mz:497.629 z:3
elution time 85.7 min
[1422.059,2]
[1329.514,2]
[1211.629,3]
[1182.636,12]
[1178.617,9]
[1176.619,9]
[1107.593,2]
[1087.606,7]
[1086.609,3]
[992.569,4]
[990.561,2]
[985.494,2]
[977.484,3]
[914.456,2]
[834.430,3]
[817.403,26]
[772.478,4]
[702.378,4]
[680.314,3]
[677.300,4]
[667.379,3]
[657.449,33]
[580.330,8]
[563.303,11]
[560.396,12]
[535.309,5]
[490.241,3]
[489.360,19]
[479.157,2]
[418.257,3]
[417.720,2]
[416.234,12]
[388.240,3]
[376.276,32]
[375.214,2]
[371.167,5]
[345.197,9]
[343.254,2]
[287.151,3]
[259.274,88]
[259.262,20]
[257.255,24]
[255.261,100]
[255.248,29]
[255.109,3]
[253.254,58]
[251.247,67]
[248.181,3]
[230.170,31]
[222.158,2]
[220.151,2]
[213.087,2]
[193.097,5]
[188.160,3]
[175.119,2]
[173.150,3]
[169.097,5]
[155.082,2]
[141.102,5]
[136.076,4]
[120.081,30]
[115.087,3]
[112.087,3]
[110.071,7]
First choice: (+229.16)-DAFRDPALK(+229.16)
ID confidence: 0.99
Theoretical neutral mass: 1489.8659 Da
Explained intensity: 32%
Cleavages seen: 8 of 8
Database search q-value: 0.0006
Stretches of unproven order: none
Assignments:
[1422.059,2] unknown
[1329.514,2] unknown
[1211.629,3] unknown
[1182.636,12] unknown
[1178.617,9] unknown
[1176.619,9] unknown
[1107.593,2] unknown
[1087.606,7] unknown
[1086.609,3] unknown
[992.569,4] unknown
[990.561,2] unknown
[985.494,2] b7-NH3
[977.484,3] unknown
[914.456,2] b6-NH3
[834.430,3] b5
[817.403,26] b5-NH3
[772.478,4] y5
[702.378,4] b4-NH3
[680.314,3] unknown
[677.300,4] unknown
[667.379,3] unknown
[657.449,33] y4
[580.330,8] unknown
[563.303,11] b3
[560.396,12] y3
[535.309,5] a3
[490.241,3] internal-AFRD
[489.360,19] y2
[479.157,2] unknown
[418.257,3] unknown
[417.720,2] b5^2
[416.234,12] b2
[388.240,3] a2
[376.276,32] y1
[375.214,2] internal-AFR
[371.167,5] unknown
[345.197,9] b1
[343.254,2] unknown
[287.151,3] unknown
[259.274,88] unknown
[259.262,20] unknown
[257.255,24] unknown
[255.261,100] unknown
[255.248,29] unknown
[255.109,3] unknown
[253.254,58] unknown
[251.247,67] unknown
[248.181,3] unknown
[230.170,31] whole tag
[222.158,2] unknown
[220.151,2] unknown
[213.087,2] unknown
[193.097,5] unknown
[188.160,3] unknown
[175.119,2] unknown
[173.150,3] unknown
[169.097,5] unknown
[155.082,2] unknown
[141.102,5] unknown
[136.076,4] unknown
[120.081,30] F immonium
[115.087,3] unknown
[112.087,3] R-NH3 immonium
[110.071,7] unknown

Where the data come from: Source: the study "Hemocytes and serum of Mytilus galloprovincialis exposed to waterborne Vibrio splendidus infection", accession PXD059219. Sample origin: Mytilus galloprovincialis. Sample details: run type: fraction series; material: hemocytes; tmt mix: 5 control and 5 Vibrio splendidus infected pools; fraction: high pH fraction 5. enzyme=trypsin. Data acquired on LTQ Orbitrap Elite.